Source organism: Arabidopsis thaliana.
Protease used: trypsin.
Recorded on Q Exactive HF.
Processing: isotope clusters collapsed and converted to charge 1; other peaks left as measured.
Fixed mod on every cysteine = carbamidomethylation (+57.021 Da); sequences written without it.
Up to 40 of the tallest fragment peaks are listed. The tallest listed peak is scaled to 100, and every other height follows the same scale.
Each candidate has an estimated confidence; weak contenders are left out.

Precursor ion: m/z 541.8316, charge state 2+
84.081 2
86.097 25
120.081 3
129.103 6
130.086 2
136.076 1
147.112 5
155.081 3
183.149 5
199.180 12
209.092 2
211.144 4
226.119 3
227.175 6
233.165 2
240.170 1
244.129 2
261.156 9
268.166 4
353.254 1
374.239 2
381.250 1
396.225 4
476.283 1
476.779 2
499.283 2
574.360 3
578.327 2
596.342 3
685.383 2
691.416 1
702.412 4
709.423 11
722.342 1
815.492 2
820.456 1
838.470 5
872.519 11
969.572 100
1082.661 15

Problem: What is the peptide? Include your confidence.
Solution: {"IPGIQSLINK": 0.99}

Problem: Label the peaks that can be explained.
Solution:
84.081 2 Imm-K-NH3
86.097 25 Imm-L/I
120.081 3 unassigned
129.103 6 y1-H2O
130.086 2 y1-NH3
136.076 1 unassigned
147.112 5 y1
155.081 3 int. PG
183.149 5 a2
199.180 12 int. LI-CO
209.092 2 unassigned
211.144 4 b2
226.119 3 unassigned
227.175 6 int. LI
233.165 2 unassigned
240.170 1 a3
244.129 2 y2-NH3
261.156 9 y2
268.166 4 b3
353.254 1 a4
374.239 2 y3
381.250 1 b4
396.225 4 int. PGIQ
476.283 1 y9-H2O²⁺
476.779 2 y9-NH3²⁺
499.283 2 unassigned
574.360 3 y5
578.327 2 b6-H2O
596.342 3 b6
685.383 2 y6-NH3
691.416 1 b7-H2O
702.412 4 y6
709.423 11 b7
722.342 1 unassigned
815.492 2 y7
820.456 1 unassigned
838.470 5 unassigned
872.519 11 y8
969.572 100 y9
1082.661 15 precursor

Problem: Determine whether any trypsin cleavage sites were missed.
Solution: Count: 0.